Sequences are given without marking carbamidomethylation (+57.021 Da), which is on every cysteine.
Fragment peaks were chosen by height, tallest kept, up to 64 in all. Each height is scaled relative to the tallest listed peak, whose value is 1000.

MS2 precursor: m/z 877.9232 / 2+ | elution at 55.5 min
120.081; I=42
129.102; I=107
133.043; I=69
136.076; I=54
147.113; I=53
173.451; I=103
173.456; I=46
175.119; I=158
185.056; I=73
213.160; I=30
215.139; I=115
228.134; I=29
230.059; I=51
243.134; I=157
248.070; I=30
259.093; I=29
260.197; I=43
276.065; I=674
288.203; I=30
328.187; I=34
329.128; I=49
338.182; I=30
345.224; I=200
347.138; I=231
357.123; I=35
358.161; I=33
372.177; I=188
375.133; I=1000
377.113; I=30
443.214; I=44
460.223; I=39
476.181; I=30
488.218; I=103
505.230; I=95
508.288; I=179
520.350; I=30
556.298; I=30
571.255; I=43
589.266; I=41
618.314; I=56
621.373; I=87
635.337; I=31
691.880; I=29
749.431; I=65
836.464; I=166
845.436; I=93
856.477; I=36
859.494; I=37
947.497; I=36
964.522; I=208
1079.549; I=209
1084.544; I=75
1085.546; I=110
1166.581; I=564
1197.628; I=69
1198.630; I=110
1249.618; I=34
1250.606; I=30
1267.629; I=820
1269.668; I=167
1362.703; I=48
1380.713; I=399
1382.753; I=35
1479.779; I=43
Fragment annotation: a1 133.043; Y immonium 136.076; y1 175.119; int(VL) 213.160; int(LT) 215.139; a2 248.070; b2 276.065; y2 288.203; int(DVL) 328.187; y3 345.224; a3 347.138; b3-18 357.123; b3 375.133; a4 460.223; b4 488.218; y4 508.288; b5-18 571.255; b5 589.266; y5 621.373; y6 749.431; y7 836.464; y8-17 947.497; y8 964.522; y9 1079.549; y10 1166.581; y11-18 1249.618; y11-17 1250.606; y11 1267.629; y12-18 1362.703; y12 1380.713; y13 1479.779
Plausible peptides:
  CDVLTSDQSQLYGLR [99%]
Chemical formula: C73H119N21O27S; Calculated monoisotopic mass: 1753.8305 Da; Precursor mass error: +0.8 ppm; Bond coverage: 13 of 14; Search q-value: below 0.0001; Protein: Amino acid ABC transporter, periplasmic binding protein AapJ (SMUL_1615, A0AA86DY74); Position in protein: 193-207; Species: Sulfurospirillum multivorans; Order not shown by the fragments: C1-D2

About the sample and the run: Organisms in this study: Sulfurospirillum multivorans and Sulfurospirillum cavolei NBRC 109482. Sample details: material: cells; extract: crude extract, short SDS gel cleanup. Protease used: trypsin. Fragmentation by HCD; spectra measured on Orbitrap Fusion.